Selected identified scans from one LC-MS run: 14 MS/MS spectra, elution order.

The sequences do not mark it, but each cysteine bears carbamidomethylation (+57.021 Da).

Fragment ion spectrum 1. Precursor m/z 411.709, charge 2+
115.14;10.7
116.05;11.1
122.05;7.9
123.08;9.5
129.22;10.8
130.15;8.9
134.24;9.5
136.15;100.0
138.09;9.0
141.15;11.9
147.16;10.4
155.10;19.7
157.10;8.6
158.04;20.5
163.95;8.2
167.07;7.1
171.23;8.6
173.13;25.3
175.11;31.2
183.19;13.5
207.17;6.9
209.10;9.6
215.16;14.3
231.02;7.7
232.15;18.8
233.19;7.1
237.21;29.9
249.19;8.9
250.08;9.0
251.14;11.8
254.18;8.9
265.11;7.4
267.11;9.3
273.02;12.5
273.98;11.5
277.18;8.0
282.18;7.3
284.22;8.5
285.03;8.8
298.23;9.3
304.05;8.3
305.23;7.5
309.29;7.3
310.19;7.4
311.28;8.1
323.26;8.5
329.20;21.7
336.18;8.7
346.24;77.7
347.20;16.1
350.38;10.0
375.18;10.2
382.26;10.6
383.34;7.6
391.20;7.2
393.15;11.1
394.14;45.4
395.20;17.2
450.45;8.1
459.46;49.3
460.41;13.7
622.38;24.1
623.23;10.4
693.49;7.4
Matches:
  EAYINGR, 0.99
Modifications: none
Calculated monoisotopic mass: 821.4032 Da
Protein: ATP-dependent zinc metalloprotease FtsH (ftsH, P57462)
Location: 48-54
Order taken from the database: none
Peak identities:
ion	m/z
imm(Y)	136.15
a2	173.13
y1	175.11
b2-H2O	183.19
y2-NH3	215.16
y2	232.15
y3-NH3	329.20
a3	336.18
y3	346.24
y4	459.46
y4 M+1	460.41
y5	622.38
y5 M+1	623.23
y6	693.49

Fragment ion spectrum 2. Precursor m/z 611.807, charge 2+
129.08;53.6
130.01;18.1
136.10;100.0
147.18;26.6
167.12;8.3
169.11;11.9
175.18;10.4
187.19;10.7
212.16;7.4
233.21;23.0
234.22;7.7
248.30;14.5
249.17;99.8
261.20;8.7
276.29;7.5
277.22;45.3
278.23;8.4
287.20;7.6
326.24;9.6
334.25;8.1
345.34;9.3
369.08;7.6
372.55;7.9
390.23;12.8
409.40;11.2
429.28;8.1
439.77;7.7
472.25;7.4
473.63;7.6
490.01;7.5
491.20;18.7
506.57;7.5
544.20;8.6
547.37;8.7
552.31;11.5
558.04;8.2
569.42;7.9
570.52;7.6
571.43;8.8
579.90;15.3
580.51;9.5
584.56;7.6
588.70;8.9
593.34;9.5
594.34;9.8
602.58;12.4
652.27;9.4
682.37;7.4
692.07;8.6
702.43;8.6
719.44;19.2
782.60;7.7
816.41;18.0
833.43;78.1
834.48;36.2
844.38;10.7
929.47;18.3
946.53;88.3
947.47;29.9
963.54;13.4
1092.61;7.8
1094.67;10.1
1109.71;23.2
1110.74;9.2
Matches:
  IYINNNNETK, 0.99
Modifications: none
Calculated monoisotopic mass: 1221.5990 Da
Protein: Glutamate--cysteine ligase (gshA, P57485)
Location: 392-401
Order taken from the database: N7-E8
Peak identities:
ion	m/z
y1-H2O	129.08
imm(Y)	136.10
y1	147.18
y2	248.30
a2	249.17
b2	277.22
b3	390.23
y4	491.20
y6	719.44
y7-NH3	816.41
y7	833.43
y7 M+1	834.48
y8-NH3	929.47
y8	946.53
y8 M+1	947.47
y9-NH3	1092.61
y9	1109.71
y9 M+1	1110.74

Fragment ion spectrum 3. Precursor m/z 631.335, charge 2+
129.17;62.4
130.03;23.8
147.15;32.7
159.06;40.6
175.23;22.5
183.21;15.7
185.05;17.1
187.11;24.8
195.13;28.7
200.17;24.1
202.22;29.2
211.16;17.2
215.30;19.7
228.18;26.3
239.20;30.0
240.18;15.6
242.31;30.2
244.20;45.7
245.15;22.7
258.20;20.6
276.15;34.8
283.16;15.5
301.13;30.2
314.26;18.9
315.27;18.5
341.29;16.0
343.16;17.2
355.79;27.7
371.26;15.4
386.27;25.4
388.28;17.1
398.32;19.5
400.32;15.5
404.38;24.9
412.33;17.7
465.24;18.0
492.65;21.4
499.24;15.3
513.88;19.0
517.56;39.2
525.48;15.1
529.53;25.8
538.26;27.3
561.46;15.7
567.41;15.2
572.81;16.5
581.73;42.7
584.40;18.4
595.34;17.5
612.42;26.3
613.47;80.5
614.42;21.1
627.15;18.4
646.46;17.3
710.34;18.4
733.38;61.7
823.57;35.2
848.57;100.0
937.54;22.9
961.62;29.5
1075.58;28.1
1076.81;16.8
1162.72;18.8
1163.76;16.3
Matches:
  VSNLDSELKEK, 0.99
Modifications: none
Calculated monoisotopic mass: 1260.6561 Da
Protein: NADH-quinone oxidoreductase subunit G (nuoG, P57257)
Location: 473-483
Order taken from the database: none
Peak identities:
ion	m/z
y1-H2O	129.17
y1	147.15
a2	159.06
b2	187.11
y2-H2O	258.20
y2	276.15
b3-H2O	283.16
b3	301.13
a4 or y3-H2O	386.27
y3	404.38
y4	517.56
y9-H2O²⁺ or b5	529.53
y10²⁺	581.73
y5	646.46
y6	733.38
y7	848.57
y8	961.62
y9	1075.58
y10	1162.72
y10 M+1	1163.76

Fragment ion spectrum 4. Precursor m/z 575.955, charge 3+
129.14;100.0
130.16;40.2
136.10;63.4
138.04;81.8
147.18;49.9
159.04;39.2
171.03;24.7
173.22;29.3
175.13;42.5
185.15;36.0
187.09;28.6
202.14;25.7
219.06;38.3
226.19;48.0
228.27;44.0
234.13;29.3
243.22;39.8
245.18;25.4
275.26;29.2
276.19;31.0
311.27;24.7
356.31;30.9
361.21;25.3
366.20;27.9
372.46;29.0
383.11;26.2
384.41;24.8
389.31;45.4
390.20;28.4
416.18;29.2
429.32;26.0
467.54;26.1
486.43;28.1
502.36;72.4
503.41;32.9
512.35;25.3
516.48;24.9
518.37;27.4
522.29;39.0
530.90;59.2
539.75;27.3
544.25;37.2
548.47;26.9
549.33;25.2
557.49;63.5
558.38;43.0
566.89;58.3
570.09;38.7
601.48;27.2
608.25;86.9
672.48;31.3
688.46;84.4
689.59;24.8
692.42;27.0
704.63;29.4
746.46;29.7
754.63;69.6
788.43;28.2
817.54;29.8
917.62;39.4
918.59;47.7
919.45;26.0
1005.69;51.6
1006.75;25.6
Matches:
  AM[Oxidation]M[Oxidation]QNLSTESVINKK, 0.99
Modifications: oxidation on M2 and oxidation on M3
Calculated monoisotopic mass: 1724.8437 Da
Protein: DNA-directed RNA polymerase subunit beta' (rpoC, P57145)
Location: 696-710
Order taken from the database: A1-M2, Q4-N5
Peak identities:
ion	m/z
y1-H2O	129.14
y1	147.18
b2	219.06
y2	275.26
b6²⁺	361.21
b3	366.20
y3	389.31
y4	502.36
parent-H2O³⁺	570.09
y5	601.48
b5	608.25
y6	688.46
y6 M+1	689.59
y13²⁺	754.63
y7	817.54
y8	918.59
y8 M+1	919.45
y9	1005.69
y9 M+1	1006.75

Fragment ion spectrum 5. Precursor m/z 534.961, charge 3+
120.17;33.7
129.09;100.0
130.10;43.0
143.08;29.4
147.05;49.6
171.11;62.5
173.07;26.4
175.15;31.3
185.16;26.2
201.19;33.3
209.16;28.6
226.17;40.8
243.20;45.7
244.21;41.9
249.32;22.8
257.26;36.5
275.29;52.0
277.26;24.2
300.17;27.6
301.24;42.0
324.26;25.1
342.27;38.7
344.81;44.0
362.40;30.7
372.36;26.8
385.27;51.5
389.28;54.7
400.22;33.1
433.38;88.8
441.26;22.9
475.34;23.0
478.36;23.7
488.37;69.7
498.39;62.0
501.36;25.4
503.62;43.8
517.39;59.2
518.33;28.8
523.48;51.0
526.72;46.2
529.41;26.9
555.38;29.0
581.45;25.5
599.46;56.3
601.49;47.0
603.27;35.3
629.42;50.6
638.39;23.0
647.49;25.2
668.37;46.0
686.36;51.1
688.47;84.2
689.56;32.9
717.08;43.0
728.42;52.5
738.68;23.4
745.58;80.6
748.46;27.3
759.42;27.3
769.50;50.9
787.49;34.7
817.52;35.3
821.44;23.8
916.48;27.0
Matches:
  LGGGLSADALTEKDKK, 0.99
Modifications: none
Calculated monoisotopic mass: 1601.8625 Da
Protein: Pyruvate kinase (pykA, P57404)
Location: 165-180
Order taken from the database: G4-L5, S6-L10, E12-D14
Peak identities:
ion	m/z
y1-H2O	129.09
a2 or b4²⁺	143.08
y1	147.05
b2	171.11
y2	275.29
y5²⁺	324.26
y4-NH3	501.36
y11²⁺	603.27
y5	647.49
y13²⁺	688.47
y14²⁺	717.08
y15²⁺	745.58
y6	748.46

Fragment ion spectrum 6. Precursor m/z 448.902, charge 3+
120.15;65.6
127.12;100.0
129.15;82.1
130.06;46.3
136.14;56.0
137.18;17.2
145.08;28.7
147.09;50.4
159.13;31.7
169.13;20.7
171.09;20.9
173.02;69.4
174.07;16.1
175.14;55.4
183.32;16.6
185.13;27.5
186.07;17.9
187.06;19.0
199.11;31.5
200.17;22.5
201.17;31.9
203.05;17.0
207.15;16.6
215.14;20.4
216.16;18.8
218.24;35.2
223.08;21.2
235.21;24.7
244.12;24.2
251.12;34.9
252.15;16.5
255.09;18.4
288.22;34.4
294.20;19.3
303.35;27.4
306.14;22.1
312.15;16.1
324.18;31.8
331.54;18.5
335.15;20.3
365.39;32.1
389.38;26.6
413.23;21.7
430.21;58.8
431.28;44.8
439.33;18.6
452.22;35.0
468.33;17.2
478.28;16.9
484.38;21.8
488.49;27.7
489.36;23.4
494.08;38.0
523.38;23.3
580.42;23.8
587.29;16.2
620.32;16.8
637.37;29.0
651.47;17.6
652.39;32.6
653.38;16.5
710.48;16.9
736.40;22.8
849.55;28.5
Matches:
  GDSVHLVNASFAK, 0.98
Modifications: none
Calculated monoisotopic mass: 1343.6834 Da
Protein: Flagellar M-ring protein (fliF, P57175)
Location: 419-431
Order taken from the database: S3-V4
Peak identities:
ion	m/z
imm(F)	120.15
y1-H2O	129.15
a2	145.08
y1	147.09
b2	173.02
y3²⁺	183.32
y2	218.24
y3	365.39
y12³⁺	430.21
y4	452.22
b5-H2O	478.28
y9²⁺	494.08
y5	523.38
y6	637.37
y7	736.40
y8	849.55

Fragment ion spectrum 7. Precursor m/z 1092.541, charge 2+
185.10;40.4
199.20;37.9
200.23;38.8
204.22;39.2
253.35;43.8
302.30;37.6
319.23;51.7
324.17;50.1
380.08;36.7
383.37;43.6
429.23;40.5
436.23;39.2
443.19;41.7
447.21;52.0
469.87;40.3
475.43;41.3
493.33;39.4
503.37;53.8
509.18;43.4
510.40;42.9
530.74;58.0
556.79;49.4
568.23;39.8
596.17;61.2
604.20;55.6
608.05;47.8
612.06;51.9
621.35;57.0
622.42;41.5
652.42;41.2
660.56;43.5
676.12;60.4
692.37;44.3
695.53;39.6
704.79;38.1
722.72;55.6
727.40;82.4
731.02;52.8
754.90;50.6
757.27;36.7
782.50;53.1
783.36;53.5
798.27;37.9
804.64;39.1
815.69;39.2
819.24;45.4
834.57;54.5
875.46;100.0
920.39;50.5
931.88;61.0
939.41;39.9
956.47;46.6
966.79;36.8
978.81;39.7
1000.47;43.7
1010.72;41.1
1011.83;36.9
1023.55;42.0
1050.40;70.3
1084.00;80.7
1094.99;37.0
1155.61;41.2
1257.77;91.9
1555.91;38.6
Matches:
  [Gln->pyro-Glu]-QIVSNSGEEPSVVTNNVKDGK, 0.90
Modifications: cyclisation to pyroglutamate on the N-terminus
Calculated monoisotopic mass: 2183.0706 Da
Protein: Chaperonin GroEL (groEL, P25750)
Location: 453-473
Order taken from the database: Q1-V3, S4-E8, P10-V13, T14-N15, N16-V17, G20-K21
Peak identities:
ion	m/z
y2	204.22
y3	319.23
b3	324.17
y4	447.21
y6	660.56
b8	798.27
y8	875.46
y12	1257.77

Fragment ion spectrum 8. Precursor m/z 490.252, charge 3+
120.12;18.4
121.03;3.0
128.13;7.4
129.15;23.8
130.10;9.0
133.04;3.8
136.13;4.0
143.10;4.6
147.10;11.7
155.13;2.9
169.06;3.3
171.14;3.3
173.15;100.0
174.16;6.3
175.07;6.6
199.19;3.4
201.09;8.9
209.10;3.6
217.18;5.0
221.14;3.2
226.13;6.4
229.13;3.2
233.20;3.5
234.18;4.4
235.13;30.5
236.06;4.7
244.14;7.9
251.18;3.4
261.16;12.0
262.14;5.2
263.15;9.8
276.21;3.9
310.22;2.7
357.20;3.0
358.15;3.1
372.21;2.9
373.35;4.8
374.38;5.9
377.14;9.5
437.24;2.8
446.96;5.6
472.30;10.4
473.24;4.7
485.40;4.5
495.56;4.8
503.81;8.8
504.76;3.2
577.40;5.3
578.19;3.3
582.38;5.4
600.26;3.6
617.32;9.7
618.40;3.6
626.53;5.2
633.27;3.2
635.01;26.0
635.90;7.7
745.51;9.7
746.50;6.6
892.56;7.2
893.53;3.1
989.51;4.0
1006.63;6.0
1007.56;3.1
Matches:
  SIDFNFKNELNK, 0.99
Modifications: none
Calculated monoisotopic mass: 1467.7358 Da
Protein: Flagellar basal body rod protein FlgB (flgB, P57419)
Location: 40-51
Order taken from the database: S1-I2, D3-F4, N8-E9
Peak identities:
ion	m/z
imm(F)	120.12
y1-H2O	129.15
y1	147.10
a2	173.15
b2	201.09
y2	261.16
y6²⁺	373.35
y3	374.38
y7²⁺	446.96
y4-H2O	485.40
y8²⁺	503.81
y5	617.32
y5 M+1	618.40
y10²⁺	635.01
y6	745.51
y7	892.56
y7 M+1	893.53
y8	1006.63
y8 M+1	1007.56

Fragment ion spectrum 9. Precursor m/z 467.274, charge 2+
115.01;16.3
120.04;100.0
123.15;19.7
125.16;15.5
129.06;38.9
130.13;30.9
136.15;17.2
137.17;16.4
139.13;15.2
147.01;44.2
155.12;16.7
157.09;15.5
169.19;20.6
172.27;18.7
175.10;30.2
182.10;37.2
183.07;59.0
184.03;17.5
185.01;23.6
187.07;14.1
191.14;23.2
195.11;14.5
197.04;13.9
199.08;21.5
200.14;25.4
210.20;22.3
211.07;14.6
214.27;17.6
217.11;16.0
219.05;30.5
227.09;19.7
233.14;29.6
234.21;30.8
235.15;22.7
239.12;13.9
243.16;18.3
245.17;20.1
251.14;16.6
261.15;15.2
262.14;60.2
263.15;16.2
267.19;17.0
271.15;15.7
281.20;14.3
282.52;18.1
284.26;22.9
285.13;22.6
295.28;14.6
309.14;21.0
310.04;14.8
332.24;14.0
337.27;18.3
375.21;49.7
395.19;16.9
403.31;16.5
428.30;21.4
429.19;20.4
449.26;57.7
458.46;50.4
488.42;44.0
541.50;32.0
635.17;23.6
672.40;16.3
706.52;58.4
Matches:
  QVAFLLDK, 0.99
Modifications: none
Calculated monoisotopic mass: 932.5331 Da
Protein: Flagellar motor switch protein FliG (fliG, P57176)
Location: 117-124
Order taken from the database: Q1-V2, A3-F4
Peak identities:
ion	m/z
imm(F)	120.04
y1-H2O	129.06
y1	147.01
a2	200.14
b2-H2O	210.20
y2	262.14
a3	271.15
b3-H2O	281.20
y3	375.21
b4-H2O	428.30
parent-H2O²⁺	458.46
y4	488.42
b6	672.40
y6	706.52

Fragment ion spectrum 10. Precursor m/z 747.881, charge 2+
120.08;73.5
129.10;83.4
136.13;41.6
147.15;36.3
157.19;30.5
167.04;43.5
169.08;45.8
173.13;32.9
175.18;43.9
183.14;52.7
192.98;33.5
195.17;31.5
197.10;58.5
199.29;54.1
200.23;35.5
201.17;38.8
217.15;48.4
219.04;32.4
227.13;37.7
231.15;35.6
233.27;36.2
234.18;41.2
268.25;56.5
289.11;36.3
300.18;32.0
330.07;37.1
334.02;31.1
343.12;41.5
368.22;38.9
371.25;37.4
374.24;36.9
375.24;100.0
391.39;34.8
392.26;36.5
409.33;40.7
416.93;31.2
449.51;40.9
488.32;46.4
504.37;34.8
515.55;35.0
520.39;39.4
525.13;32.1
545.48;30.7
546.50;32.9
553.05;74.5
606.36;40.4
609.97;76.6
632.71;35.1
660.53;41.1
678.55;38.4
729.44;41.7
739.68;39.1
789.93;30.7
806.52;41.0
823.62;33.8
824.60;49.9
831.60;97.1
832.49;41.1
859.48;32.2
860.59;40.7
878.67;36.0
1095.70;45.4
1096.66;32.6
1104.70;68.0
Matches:
  FENPFLSDKLER, 0.99
Modifications: none
Calculated monoisotopic mass: 1493.7514 Da
Protein: Mannitol-1-phosphate 5-dehydrogenase (mtlD, P57634)
Location: 280-291
Order taken from the database: F1-E2, L6-S7, K9-E11
Peak identities:
ion	m/z
y1-H2O	157.19
y1	175.18
y6²⁺ or b3-NH3	374.24
b3	391.39
b4	488.32
y8²⁺	504.37
y4	545.48
y9²⁺	553.05
y10²⁺	609.97
y5	660.53
y7	860.59
y9	1104.70

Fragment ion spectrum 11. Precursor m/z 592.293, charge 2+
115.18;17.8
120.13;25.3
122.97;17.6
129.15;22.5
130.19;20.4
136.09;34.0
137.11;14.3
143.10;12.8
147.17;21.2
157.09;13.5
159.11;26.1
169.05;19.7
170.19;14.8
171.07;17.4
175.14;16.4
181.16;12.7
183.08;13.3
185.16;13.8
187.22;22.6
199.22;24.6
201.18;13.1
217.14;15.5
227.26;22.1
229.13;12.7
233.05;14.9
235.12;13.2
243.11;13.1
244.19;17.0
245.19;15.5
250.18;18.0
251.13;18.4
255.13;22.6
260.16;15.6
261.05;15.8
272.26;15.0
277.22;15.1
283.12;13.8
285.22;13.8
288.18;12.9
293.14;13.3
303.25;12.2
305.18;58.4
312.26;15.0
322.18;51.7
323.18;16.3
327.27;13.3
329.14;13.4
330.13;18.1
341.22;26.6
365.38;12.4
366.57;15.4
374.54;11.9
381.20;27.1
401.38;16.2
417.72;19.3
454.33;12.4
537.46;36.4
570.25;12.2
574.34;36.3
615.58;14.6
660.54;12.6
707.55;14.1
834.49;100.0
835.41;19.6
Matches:
  WYPENISFK, 0.90
Modifications: none
Calculated monoisotopic mass: 1182.5710 Da
Protein: Flagellar assembly protein FliH (fliH, P57177)
Location: 13-21
Order taken from the database: W1-Y2, P3-I6, S7-F8
Peak identities:
ion	m/z
imm(F)	120.13
y1-H2O	129.15
imm(Y)	136.09
y1	147.17
y2-NH3	277.22
a2	322.18
y3	381.20
y7	834.49
y7 M+1	835.41

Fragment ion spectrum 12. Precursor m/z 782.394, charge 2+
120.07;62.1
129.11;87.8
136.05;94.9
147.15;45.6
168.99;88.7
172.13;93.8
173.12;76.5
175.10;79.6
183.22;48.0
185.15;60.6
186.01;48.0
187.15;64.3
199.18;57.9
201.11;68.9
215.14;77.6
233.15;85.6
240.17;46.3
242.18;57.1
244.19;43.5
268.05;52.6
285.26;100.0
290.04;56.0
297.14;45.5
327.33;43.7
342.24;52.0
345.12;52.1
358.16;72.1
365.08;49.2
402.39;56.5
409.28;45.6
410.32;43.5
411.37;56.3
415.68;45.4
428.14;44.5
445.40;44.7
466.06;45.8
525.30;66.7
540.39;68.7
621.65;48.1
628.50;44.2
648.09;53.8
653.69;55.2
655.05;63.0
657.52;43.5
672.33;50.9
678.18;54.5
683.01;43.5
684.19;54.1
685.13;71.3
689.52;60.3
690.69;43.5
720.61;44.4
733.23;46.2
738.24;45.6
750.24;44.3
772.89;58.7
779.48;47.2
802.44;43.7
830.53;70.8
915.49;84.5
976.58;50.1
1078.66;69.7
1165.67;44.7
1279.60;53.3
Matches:
  NGINSYLLDGDNIR, 0.99
Modifications: none
Calculated monoisotopic mass: 1562.7689 Da
Protein: Adenylyl-sulfate kinase (cysC, P57497)
Location: 56-69
Order taken from the database: N1-G2, D9-D11, N12-I13
Peak identities:
ion	m/z
imm(Y)	136.05
b2	172.13
y1	175.10
b3	285.26
y3	402.39
y6	689.52
y7	802.44
y8	915.49
y9	1078.66
y10	1165.67
y11	1279.60

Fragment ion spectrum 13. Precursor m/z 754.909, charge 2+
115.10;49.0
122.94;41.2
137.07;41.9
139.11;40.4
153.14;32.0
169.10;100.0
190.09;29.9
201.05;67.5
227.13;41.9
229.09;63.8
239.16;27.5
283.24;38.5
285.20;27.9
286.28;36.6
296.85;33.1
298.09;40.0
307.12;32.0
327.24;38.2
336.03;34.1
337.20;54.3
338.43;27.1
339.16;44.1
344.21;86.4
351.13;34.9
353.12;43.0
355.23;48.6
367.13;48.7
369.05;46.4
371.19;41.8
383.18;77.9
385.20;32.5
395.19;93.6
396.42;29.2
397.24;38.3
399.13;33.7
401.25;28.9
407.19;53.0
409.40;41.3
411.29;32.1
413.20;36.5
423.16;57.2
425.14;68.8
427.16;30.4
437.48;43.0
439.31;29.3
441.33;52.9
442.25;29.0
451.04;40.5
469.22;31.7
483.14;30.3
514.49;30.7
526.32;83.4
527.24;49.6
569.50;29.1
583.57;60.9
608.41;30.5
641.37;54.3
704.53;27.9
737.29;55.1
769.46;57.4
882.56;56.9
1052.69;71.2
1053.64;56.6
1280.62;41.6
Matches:
  DLDLGIIKDGFFR, 0.99
Modifications: none
Calculated monoisotopic mass: 1507.8035 Da
Protein: Flagellar hook protein FlgE (flgE, P57422)
Location: 74-86
Order taken from the database: D1-L2, G5-I6, F11-R13
Peak identities:
ion	m/z
b2	229.09
b3	344.21
b4-H2O	439.31
y3	469.22
y4	526.32
y10²⁺	583.57
y5	641.37
y6	769.46
y7	882.56
y9	1052.69
y9 M+1	1053.64
y11	1280.62

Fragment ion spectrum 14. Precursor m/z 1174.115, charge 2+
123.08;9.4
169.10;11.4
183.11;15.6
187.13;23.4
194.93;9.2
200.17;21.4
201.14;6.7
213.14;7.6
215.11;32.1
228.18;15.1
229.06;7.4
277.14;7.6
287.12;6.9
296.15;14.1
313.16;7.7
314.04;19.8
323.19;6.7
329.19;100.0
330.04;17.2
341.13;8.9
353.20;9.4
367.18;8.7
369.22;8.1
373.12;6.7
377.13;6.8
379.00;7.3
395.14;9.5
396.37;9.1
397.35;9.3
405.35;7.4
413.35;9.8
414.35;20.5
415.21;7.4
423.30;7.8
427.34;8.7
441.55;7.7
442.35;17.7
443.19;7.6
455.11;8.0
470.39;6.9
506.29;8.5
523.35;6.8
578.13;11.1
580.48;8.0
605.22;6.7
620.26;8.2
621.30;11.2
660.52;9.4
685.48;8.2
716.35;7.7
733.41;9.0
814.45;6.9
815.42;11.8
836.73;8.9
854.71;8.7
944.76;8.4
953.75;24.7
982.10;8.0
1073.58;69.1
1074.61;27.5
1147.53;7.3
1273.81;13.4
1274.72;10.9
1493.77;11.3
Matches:
  TINIPDTVGYTVPNELSCIIK, 0.90
Modifications: only the fixed ones
Calculated monoisotopic mass: 2346.2141 Da
Protein: 2-isopropylmalate synthase (leuA, Q9ZEY8)
Location: 165-185
Order taken from the database: T1-I2, P5-V8, G9-Y10, T11-V12, P13-E15, S17-K21
Peak identities:
ion	m/z
a2	187.13
b2	215.11
b3	329.19
a4	414.35
b4	442.35
y5	620.26
y6-NH3	716.35
y6	733.41
y17-H2O²⁺	944.76
y17²⁺	953.75
y9	1073.58
b10	1074.61
y11	1273.81
b12	1274.72
y13	1493.77

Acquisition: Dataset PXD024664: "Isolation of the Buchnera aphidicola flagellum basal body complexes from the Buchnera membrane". The origin of the sample is Buchnera aphidicola str. APS (Acyrthosiphon pisum). Experimental condition: strain: APS (symbiont of Acyrthosiphon pisum); material: Buchnera cells isolated from pea aphids; host: Acyrthosiphon pisum line LSR1, 4th instar. Enzyme: trypsin. MS instrument: Orbitrap Fusion. Fragment tolerance: 0.5 m/z.